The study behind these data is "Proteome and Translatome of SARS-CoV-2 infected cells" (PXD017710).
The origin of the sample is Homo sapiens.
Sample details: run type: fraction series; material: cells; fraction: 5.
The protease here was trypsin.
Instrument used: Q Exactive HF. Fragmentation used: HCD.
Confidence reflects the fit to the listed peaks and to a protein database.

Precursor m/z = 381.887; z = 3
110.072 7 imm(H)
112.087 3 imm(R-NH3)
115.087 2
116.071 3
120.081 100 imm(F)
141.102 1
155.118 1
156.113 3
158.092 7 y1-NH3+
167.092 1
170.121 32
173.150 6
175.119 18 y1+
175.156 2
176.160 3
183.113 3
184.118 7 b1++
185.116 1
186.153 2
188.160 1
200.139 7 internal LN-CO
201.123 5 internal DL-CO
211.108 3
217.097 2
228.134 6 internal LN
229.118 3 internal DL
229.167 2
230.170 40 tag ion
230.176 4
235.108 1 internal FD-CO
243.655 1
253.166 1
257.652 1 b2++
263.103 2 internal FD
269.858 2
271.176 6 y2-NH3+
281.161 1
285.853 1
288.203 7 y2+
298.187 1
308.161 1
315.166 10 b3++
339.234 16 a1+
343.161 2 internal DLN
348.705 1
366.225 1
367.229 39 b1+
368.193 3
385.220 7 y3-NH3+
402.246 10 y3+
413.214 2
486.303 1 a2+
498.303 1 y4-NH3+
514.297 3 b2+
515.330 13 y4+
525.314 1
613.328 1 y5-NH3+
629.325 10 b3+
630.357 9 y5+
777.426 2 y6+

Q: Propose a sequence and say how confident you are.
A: (tmt)-HFDLNLR (0.99)